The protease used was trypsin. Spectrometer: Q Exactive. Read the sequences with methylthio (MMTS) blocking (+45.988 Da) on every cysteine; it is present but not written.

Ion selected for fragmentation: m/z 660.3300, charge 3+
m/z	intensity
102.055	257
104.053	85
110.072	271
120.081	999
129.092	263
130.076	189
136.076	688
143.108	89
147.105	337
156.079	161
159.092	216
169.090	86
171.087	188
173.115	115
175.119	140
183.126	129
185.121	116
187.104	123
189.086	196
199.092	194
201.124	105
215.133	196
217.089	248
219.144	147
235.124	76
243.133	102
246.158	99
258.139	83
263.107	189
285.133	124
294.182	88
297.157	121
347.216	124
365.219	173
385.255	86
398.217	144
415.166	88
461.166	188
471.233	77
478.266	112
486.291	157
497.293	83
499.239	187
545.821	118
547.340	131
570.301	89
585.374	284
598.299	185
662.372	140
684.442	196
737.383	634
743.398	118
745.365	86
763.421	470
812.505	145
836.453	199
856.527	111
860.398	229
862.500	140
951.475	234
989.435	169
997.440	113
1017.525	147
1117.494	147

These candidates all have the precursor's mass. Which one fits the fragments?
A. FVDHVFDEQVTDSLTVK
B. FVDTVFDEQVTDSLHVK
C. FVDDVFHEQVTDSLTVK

Option A.

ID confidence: 0.99
What each peak is:
| m/z | ion |
|---|---|
| 547.340 | y5+ |
| 662.372 | y6+ |
| 763.421 | y7+ |
| 862.500 | y8+ |
| 598.299 | b5+ |
| 745.365 | b6+ |
| 860.398 | b7+ |
| 989.435 | b8+ |
| 1117.494 | b9+ |
| 570.301 | a5+ |
| 102.055 | imm E |
| 110.072 | imm H |
| 120.081 | imm F |